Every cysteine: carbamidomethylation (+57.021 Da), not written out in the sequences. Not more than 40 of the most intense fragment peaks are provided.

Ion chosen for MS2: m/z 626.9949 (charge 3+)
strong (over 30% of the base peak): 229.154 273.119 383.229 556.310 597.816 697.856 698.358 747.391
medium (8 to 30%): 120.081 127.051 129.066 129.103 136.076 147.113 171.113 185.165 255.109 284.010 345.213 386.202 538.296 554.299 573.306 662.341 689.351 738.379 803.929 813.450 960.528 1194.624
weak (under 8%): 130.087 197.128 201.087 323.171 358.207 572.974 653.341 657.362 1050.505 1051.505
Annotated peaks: {"147.113": "y(1) +K", "345.213": "y(3) +PT", "657.362": "y(7)", "813.450": "y(8) +R", "960.528": "y(9) +F", "554.299": "y(10)^2 +F", "1194.624": "y(11) +S", "597.816": "y(11)^2", "697.856": "y(13)^2 +AE", "747.391": "y(14)^2 +V", "803.929": "y(15)^2 +L", "273.119": "b(3) +GSQ", "386.202": "b(4) +L", "556.310": "b(6) +VA", "662.341": "b(12)^2", "129.103": "y(1)-18", "130.087": "y(1)-17", "689.351": "y(13)-17^2", "738.379": "y(14)-18^2", "127.051": "b(2)-18", "255.109": "b(3)-18", "538.296": "b(6)-18", "653.341": "b(12)-18^2", "358.207": "a(4)", "171.113": "int(VA)", "201.087": "int(AE)", "120.081": "imm. F", "698.358": "y(13)^2 M+1"}
Proposed sequence: GSQLVAESFFRTPGGPTK
Estimated confidence: 0.99
Chemical formula: C84H131N23O26 | Precursor error: -0.4 ppm | Intensity explained: 78% | Bonds covered: 12 of 17 | Observed mass: 1877.963 Da | Residues the ladder does not order: G1-Q3, P13-G15, P16-T17

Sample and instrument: In terms of species, the sample is from Homo sapiens. The sample was digested using trypsin. Fragmentation used: HCD.